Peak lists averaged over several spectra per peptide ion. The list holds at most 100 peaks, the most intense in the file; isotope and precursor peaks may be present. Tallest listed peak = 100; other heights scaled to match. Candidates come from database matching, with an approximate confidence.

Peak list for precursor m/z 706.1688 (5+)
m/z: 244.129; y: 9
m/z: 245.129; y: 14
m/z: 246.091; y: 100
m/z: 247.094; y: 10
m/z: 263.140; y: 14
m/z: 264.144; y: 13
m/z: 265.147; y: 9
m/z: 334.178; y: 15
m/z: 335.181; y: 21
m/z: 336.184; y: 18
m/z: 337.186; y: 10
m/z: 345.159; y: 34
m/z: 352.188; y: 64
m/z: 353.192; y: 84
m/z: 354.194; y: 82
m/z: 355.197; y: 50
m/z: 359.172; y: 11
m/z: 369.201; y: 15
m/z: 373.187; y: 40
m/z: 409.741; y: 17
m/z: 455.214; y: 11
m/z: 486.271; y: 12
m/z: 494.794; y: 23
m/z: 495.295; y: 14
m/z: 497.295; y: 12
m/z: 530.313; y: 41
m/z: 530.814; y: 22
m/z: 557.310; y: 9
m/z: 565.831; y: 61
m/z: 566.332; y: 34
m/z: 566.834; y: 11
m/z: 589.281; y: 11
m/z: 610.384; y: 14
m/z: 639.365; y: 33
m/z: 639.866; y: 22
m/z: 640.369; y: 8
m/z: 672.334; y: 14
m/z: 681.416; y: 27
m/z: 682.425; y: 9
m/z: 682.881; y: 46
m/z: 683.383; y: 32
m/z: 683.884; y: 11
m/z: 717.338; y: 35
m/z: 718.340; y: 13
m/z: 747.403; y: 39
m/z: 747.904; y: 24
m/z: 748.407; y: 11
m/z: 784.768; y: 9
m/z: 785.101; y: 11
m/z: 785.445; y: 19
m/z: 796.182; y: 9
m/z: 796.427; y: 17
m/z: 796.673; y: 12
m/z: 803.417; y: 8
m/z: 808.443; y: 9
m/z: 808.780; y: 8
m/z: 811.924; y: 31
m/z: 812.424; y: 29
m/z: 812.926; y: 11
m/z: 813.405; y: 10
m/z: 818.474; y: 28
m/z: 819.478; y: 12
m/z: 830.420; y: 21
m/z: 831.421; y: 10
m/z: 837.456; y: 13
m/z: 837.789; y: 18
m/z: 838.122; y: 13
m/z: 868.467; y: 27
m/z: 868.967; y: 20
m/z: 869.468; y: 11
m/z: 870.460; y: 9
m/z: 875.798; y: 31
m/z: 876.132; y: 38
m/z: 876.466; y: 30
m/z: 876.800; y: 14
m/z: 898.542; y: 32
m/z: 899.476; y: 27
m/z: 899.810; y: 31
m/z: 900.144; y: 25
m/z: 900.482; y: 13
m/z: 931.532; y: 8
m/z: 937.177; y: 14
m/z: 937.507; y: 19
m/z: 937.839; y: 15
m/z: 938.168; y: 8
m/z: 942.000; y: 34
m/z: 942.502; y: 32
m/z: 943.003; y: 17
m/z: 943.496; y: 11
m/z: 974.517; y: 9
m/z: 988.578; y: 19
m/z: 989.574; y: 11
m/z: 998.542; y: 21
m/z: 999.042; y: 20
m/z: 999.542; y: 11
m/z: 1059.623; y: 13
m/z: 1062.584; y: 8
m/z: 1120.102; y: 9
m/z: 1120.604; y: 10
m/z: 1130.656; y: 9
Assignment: MNVPFQ[Deamidated]LADSALDKLFLEESFAAGLHALKGHR [favoured, 75%] / MN[Deamidated]VPFQLADSALDKLFLEESFAAGLHALKGHR [outside chance, 25%]
Localization is not certain.
Species: Escherichia coli
Labelled peaks, assuming the first:
ion	m/z
int DK	244.129
int PF	245.129
b2	246.091
b2 iso1	247.094
b3	345.159
y3	369.201
y7^2+	409.741
y9^2+	494.794
y9^2+ iso1	495.295
y4	497.295
y10^2+	530.313
y10^2+ iso1	530.814
y11^2+	565.831
y11^2+ iso1	566.332
y11^2+ iso2	566.834
b5	589.281
y5	610.384
y12^2+	639.365
y12^2+ iso1	639.866
y12^2+ iso2	640.369
y6	681.416
y6 iso1	682.425
y13^2+	682.881
y13^2+ iso1	683.383
y13^2+ iso2	683.884
y14^2+	747.403
y14^2+ iso1	747.904
y14^2+ iso2	748.407
y21^3+	784.768
y21^3+ iso1	785.101
y21^3+ iso2	785.445
y15-NH3^2+	803.417
y22^3+	808.443
y22^3+ iso1	808.780
y15^2+	811.924
y15^2+ iso1	812.424
y15^2+ iso2	812.926
b7-H2O	813.405
y7	818.474
y7 iso1	819.478
y23^3+	837.456
y23^3+ iso1	837.789
y23^3+ iso2	838.122
y16^2+	868.467
y16^2+ iso1	868.967
y16^2+ iso2	869.468
y24^3+	875.798
y24^3+ iso1	876.132
y24^3+ iso2	876.466
y24^3+ iso3	876.800
y25^3+	899.476
y25^3+ iso1	899.810
y25^3+ iso2	900.144
y25^3+ iso3	900.482
y26^3+	937.177
y26^3+ iso1	937.507
y26^3+ iso2	937.839
y26^3+ iso3	938.168
y17^2+	942.000
y17^2+ iso1	942.502
y17^2+ iso2	943.003
y17^2+ iso3	943.496
y9	988.578
y9 iso1	989.574
y18^2+	998.542
y18^2+ iso1	999.042
y18^2+ iso2	999.542
y10	1059.623
y19^2+	1062.584
y20^2+	1120.102
y20^2+ iso1	1120.604
y11	1130.656

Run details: Sampled organism(s): Escherichia coli. Precursors were fragmented using HCD.